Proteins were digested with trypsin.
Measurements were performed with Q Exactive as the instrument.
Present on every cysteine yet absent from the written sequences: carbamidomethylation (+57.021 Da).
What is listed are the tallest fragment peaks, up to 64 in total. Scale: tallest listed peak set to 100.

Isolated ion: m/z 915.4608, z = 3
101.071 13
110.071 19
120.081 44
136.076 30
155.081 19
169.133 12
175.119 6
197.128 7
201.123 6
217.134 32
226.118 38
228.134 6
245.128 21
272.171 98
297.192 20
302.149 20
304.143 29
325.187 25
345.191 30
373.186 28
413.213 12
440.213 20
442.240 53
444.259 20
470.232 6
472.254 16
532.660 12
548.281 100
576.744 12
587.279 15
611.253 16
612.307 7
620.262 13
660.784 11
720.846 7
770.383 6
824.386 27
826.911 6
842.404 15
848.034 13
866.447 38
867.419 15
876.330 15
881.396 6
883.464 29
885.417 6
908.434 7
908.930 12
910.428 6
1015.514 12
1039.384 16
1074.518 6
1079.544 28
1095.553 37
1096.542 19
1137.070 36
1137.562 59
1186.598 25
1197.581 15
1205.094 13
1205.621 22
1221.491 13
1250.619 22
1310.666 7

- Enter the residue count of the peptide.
  Peptide length = 26 residues.

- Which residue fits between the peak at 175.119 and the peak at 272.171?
  The peaks are 97.052 apart, matching proline (P) with residue mass 97.053.

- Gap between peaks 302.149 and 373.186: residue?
  Difference 71.037, in line with alanine (A) (residue mass 71.037).

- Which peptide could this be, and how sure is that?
  FPGAVDGATYILVMVDPDAPSRAEPR (confident, 98%)

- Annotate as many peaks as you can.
  548.281,y10 2+
272.171,y2
1137.562,b22 2+ 13C
442.240,y8 2+
120.081,immonium F
226.118,internal-PGA
866.447,y8-NH3
1095.553,y10
1137.070,b22 2+
217.134,a2
136.076,immonium Y
345.191,a4
883.464,y8
373.186,b4
1079.544,y20 2+
325.187,internal-PGAV
1186.598,y22 2+
1205.621,b12
1250.619,y24 2+
245.128,b2
444.259,a5
302.149,b3
440.213,internal-PGAVD
155.081,internal-PG
472.254,b5
587.279,b6
1015.514,y18 2+
720.846,y13 2+
1074.518,b11-H2O
228.134,internal-GAV
175.119,y1
770.383,y14 2+

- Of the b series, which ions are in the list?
  b2, b3, b4, b5, b6, b12 and b22.